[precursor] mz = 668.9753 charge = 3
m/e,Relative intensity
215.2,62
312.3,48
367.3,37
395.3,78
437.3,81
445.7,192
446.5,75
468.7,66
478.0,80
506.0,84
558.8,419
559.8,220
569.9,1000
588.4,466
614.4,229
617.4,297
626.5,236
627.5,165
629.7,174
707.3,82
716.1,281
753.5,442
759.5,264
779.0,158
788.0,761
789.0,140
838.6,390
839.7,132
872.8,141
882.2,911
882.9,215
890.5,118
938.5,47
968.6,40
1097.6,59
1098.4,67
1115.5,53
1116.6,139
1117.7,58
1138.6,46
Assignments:
753.5	y7
890.5	y8
1116.6	y10
716.1	y13(2+)
759.5	y14(2+)
788.0	y15(2+)
838.6	y16(2+)
882.2	y17(2+)
588.4	y17(3+)
938.5	y18(2+)
1115.5	b11
872.8	b17(2+)
779.0	y15-H2O(2+)
312.3	b3-H2O
968.6	b10-H2O
1097.6	b11-H2O
215.2	a2
445.7	b9(2+) or y8(2+)
478.0	y13(3+) or y4
614.4	b7-H2O or y11-H2O(2+)
1117.7	y10 isotope
Best hit: ELSTGSGKEPEHSSTESSR (prob. 99%)
Molecular formula: C79H129N25O36 | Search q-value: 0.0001 | Observed mass: 2003.904 Da | Residues the ladder does not order: G7-E9, P10-E11, S13-S17, S18-R19

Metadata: The material is from Mus musculus. Sample details: material: testis; treatment: anti-ASB1 immunoprecipitation; extract: immunoprecipitate, in-gel tryptic digest. Peptides were produced with trypsin as the protease. Spectrometer: LTQ Orbitrap Velos. Low-resolution MS/MS; allow 0.5 m/z on fragment masses.